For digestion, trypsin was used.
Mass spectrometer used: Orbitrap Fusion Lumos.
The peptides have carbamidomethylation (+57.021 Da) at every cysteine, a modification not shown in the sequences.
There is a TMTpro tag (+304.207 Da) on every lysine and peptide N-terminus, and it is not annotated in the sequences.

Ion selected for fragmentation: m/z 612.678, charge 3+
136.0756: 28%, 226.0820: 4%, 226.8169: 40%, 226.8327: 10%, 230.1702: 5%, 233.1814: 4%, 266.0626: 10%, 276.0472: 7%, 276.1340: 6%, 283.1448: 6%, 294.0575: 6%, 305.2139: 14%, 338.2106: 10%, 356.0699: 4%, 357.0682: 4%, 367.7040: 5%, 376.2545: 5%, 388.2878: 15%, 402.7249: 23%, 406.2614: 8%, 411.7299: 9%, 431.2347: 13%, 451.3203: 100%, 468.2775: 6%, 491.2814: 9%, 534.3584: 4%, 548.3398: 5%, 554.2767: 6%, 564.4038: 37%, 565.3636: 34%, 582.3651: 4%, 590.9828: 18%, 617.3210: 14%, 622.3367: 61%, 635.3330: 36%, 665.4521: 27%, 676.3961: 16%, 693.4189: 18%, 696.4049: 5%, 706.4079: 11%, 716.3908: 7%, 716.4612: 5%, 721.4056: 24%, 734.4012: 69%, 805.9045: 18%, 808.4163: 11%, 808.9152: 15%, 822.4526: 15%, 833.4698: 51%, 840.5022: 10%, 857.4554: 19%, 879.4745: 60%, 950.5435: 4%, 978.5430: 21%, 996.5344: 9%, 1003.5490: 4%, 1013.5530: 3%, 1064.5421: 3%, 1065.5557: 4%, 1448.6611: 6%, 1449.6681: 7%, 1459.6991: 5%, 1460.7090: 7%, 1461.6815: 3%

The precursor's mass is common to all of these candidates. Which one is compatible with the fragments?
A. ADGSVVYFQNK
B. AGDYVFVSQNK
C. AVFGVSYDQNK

Best fit: A
b and y ion matches: 10 for A, 4 for B and 4 for C.

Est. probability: 99%
Peak identities:
451.3203	y1
565.3636	y2
693.4189	y3
1003.5490	y5
376.2545	b1
491.2814	b2
635.3330	b4
734.4012	b5
833.4698	b6
996.5344	b7
548.3398	y2-NH3
676.3961	y3-NH3
617.3210	b4-H2O
716.3908	b5-H2O
706.4079	a5
276.1340	internal FQ
136.0756	imm(Y)
305.2139	tag ion